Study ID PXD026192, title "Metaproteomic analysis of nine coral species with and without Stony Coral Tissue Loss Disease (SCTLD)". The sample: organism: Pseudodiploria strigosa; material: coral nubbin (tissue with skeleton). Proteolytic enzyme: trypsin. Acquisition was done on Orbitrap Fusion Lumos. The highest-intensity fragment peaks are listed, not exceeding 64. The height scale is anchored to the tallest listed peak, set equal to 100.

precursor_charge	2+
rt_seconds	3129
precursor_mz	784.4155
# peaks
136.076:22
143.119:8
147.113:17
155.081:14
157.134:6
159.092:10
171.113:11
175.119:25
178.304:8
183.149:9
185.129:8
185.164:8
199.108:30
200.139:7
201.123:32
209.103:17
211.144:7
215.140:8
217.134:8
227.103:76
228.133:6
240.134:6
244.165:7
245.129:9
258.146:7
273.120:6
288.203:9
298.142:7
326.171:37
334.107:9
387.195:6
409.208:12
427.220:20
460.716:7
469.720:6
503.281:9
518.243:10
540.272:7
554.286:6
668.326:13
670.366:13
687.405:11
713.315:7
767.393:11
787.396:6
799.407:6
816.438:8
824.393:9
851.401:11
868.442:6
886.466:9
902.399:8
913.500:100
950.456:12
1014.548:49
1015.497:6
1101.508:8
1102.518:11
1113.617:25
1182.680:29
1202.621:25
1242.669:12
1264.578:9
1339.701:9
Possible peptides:
1) N(deam)LPEVTPEALEQVK (0.95)
Chemical formula: C69H114N16O25 | Theoretical neutral mass: 1566.8141 Da | Precursor error: +1.5 ppm | Bond coverage: 9 of 13 | Neutral mass: 1566.816 Da | Order taken from the database: N1-L2, A9-L10, E11-V13
Assigned peaks: 913.50 = y8+, 1014.55 = y9+, 326.17 = b3+, 201.12 = a2+, 1113.62 = y10+, 427.22 = internal-PEVT, 147.11 = y1+, 668.33 = internal-PEALEQ, 670.37 = y12++, 1242.67 = y11+, 687.41 = y6+, 1339.70 = y12+, 503.28 = y4+, 816.44 = y7+, 298.14 = internal-PEA, 799.41 = y7-NH3+, 554.29 = b5+